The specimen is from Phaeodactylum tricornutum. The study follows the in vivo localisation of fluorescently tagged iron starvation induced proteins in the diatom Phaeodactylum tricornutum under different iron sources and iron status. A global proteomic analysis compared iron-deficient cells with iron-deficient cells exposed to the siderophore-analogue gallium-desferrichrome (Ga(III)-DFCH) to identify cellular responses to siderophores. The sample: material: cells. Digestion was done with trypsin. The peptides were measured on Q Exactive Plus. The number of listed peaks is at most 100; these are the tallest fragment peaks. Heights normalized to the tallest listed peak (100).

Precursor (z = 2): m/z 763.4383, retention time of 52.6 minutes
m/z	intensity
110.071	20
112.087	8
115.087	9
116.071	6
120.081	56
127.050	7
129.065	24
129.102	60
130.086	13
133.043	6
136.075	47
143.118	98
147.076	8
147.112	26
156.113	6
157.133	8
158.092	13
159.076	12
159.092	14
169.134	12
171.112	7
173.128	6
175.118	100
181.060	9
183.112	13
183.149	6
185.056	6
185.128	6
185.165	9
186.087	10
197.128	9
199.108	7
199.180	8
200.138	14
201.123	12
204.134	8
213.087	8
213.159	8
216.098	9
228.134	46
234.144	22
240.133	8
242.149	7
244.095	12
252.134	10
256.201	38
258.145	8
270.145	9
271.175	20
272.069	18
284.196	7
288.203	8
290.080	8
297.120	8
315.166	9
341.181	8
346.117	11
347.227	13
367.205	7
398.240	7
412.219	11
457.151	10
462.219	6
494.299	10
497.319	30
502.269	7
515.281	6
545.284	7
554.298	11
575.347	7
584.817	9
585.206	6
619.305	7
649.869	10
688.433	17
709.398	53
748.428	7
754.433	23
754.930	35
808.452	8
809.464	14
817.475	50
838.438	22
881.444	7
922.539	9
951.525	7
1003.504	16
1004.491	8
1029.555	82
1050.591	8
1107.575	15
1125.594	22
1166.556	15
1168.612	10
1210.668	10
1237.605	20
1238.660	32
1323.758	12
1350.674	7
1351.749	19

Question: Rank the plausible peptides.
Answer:
1. INIRPDEISSIIR, 0.99

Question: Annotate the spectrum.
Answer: {"175.12": "y1", "1029.56": "y9", "709.40": "b6", "817.48": "y7", "228.13": "b2", "754.93": "p-NH3^2+", "1238.66": "b11", "497.32": "b4", "754.43": "p-H2O^2+", "838.44": "b7", "1125.59": "b10", "271.18": "y2-NH3", "1351.75": "b12", "688.43": "y6", "1107.58": "b10-H2O", "200.14": "a2", "158.09": "y1-NH3", "1323.76": "a12", "1210.67": "a11", "649.87": "y11^2+", "584.82": "y10-NH3^2+", "288.20": "y2", "112.09": "Imm-R-NH3", "575.35": "y5", "951.53": "b8", "515.28": "y9^2+"}

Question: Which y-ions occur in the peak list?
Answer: y1, y2, y5, y6, y7, y9 and y11.

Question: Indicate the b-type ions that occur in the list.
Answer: b2, b4, b6, b7, b8, b10, b11 and b12.

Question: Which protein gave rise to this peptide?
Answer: ATP synthase subunit alpha, chloroplastic (atpA, A0T0F1), residues 2 to 14.

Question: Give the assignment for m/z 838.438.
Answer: m/z: 838.438 | Ion: b7 | Description: the first 7 residues (INIRPDE), charge 1+